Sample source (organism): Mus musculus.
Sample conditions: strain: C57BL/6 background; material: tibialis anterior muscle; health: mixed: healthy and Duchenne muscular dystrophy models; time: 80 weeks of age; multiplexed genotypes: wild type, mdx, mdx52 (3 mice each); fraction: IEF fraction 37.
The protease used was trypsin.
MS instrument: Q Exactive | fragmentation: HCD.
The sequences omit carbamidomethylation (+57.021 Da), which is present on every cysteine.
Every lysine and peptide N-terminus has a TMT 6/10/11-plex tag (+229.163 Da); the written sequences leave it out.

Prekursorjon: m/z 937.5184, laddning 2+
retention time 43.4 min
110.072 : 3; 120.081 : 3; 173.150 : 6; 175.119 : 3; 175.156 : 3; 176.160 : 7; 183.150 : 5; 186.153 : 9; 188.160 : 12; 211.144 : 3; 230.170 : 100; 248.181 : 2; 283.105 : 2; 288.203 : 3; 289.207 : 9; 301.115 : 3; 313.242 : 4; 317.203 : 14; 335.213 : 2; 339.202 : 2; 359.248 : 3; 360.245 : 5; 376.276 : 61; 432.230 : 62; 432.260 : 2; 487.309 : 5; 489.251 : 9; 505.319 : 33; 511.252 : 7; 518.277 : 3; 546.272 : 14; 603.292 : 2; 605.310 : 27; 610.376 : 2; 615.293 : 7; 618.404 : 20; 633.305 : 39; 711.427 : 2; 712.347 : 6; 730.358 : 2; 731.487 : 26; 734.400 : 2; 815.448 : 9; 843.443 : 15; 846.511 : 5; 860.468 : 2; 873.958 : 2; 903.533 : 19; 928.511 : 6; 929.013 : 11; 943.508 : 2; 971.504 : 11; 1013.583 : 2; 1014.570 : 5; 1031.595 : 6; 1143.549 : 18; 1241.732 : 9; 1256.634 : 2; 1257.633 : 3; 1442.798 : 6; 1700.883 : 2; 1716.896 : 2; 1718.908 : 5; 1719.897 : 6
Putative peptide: SDGGSPIQGDIIEK 75%
Ions assigned:
y(1): 376.276
y(2): 505.319
y(3): 618.404
y(4): 731.487
y(5): 846.511
y(6): 903.533
y(7): 1031.595
y(9): 1241.732
y(12): 1442.798
b(1): 317.203
b(2): 432.230
b(3): 489.251
b(4): 546.272
b(5): 633.305
b(6): 730.358
b(7): 843.443
b(8): 971.504
b(10): 1143.549
b(11): 1256.634
y(1)-NH3: 359.248
y(2)-H2O: 487.309
y(7)-H2O: 1013.583
y(7)-NH3: 1014.570
b(5)-H2O: 615.293
b(6)-H2O: 712.347
a(1): 289.207
a(4): 518.277
a(5): 605.310
a(7): 815.448
a(8): 943.508
prec-H2O²⁺: 928.511
prec-NH3²⁺: 929.013
int(PI-CO): 183.150
int(PI): 211.144
int(QGD): 301.115
int(PIQ): 339.202
int(PIQGD): 511.252
tag ion: 230.170
b(11) isotope: 1257.633